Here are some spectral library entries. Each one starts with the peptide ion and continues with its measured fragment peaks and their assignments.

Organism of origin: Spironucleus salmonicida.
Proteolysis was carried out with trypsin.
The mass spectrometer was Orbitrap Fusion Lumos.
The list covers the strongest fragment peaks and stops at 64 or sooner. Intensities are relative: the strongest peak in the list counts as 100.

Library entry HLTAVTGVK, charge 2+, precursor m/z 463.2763
129.1019 = 29 = y1-H2O
130.0859 = 20 = y1-NH3
138.0656 = 7
143.1174 = 9
147.1123 = 34 = y1
149.0442 = 8
157.1329 = 6
167.0549 = 6
175.1183 = 8
178.1333 = 10
223.0626 = 5
223.1545 = 82 = a2
225.0419 = 6
234.1226 = 4
246.1804 = 9 = y2
251.1493 = 83 = b2
258.1435 = 4 = int. VTG
290.1597 = 9
303.1734 = 12 = b6-H2O 2+
303.2010 = 18 = y3
341.0156 = 17
350.2092 = 18
359.0271 = 81
361.0238 = 34
375.7025 = 13
404.2490 = 28 = y4
412.2180 = 10
423.2340 = 11 = b4
429.0874 = 26
431.0851 = 17
454.2701 = 29 = parent-H2O 2+
482.7496 = 22
503.3174 = 9 = y5
511.2856 = 4
522.3007 = 9 = b5
529.2963 = 7
543.3152 = 5
546.7964 = 14
574.3533 = 14 = y6
595.3045 = 8
603.8177 = 30
639.3361 = 35
662.3583 = 17 = b7-H2O
675.4007 = 100 = y7
680.3689 = 26 = b7
689.4310 = 6
699.4122 = 18
750.4026 = 2
751.4439 = 2 = a8
753.4320 = 3
761.4286 = 2 = b8-H2O
770.4731 = 5 = y8-H2O
779.4368 = 7 = b8
788.4847 = 47 = y8
848.3959 = 2
865.4277 = 2
Chance of being right: 0.99

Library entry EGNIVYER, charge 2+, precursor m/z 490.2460
122.0809 = 7
129.1018 = 8
130.0858 = 6
147.1122 = 5
169.0601 = 7 = b2-H2O
171.1124 = 4
175.1184 = 22 = y1
183.1120 = 5
187.1435 = 6
199.1799 = 14
200.1390 = 4
224.0403 = 4
234.1442 = 3
240.1336 = 5
244.0920 = 3
258.1437 = 14
276.1546 = 5
283.1025 = 47 = b3-H2O
300.2770 = 4
301.1128 = 15 = b3
304.1591 = 12 = y2
351.1647 = 18
368.1910 = 18
396.1867 = 7 = b4-H2O
450.2326 = 8
467.2231 = 81 = y3
494.2368 = 4
496.3794 = 7
559.2816 = 8
566.2908 = 100 = y4
587.3007 = 7
587.7966 = 13
619.7964 = 18
623.2785 = 15
644.3414 = 14
676.3428 = 6
676.8394 = 7
679.3738 = 17 = y5
721.4335 = 5
723.3501 = 4
793.4148 = 6 = y6
802.3994 = 15
850.3578 = 5
850.4374 = 5 = y7
972.8829 = 15
Chance of being right: 0.99

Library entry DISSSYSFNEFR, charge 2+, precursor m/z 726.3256
120.0803 = 8 = Imm-F
120.6898 = 1
122.0807 = 2
157.0600 = 2
166.0492 = 7
175.1180 = 14 = y1
183.0756 = 22
200.1019 = 49
201.1223 = 37 = a2
229.1171 = 10 = b2
234.1224 = 20
262.1168 = 9
274.1857 = 10
297.1172 = 8
298.1374 = 4 = b3-H2O
314.1442 = 33
322.1852 = 5 = y2
331.1391 = 2
387.2697 = 2
416.1910 = 3
433.2175 = 8 = y3-H2O
444.2908 = 15
461.2123 = 8
486.4417 = 3
495.4391 = 3
511.3687 = 3
515.3276 = 30
516.2293 = 3 = y8-H2O 2+
548.2407 = 3 = y4-NH3
628.4116 = 15
653.0417 = 10
655.6387 = 17
674.3058 = 3
676.7991 = 11
678.3550 = 3
680.3535 = 4
693.5052 = 12
712.3380 = 8 = y5
716.8624 = 4
757.4547 = 15
799.3699 = 18 = y6
844.4844 = 15
901.5056 = 51
902.5090 = 60
962.4367 = 18 = y7
971.5278 = 4
988.5375 = 82
989.5397 = 100
1049.4629 = 13 = y8
1135.6019 = 21
1136.4939 = 12 = y9
1136.6095 = 39
1223.5269 = 25 = y10
1233.6296 = 9
1249.6445 = 33
1250.6503 = 58
1351.1794 = 3
1351.3196 = 3
Chance of being right: 0.98

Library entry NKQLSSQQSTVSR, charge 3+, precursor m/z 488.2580
129.0654 = 3
129.1019 = 19
175.1184 = 9 = y1
209.0916 = 7
216.0972 = 17 = int. SQ
243.1442 = 7 = b2
245.1241 = 7 = y2-NH3
249.6536 = 4
262.1500 = 20 = y2
354.1755 = 5 = b3-NH3
361.2180 = 19 = y3
371.2029 = 7 = b3
394.2051 = 16 = y7-H2O 2+
462.2654 = 50 = y4
467.2608 = 8 = b4-NH3
484.2842 = 7 = b4
495.2839 = 6
495.3183 = 7
513.2775 = 8
543.2851 = 5
549.2971 = 100 = y5
641.3345 = 6
659.3427 = 16 = y6-H2O
660.3320 = 28 = y6-NH3
676.3617 = 7
677.3563 = 72 = y6
697.6954 = 7
786.4082 = 7 = b7
970.5765 = 7
970.7465 = 12
970.8342 = 9
1153.3126 = 9
Chance of being right: 0.98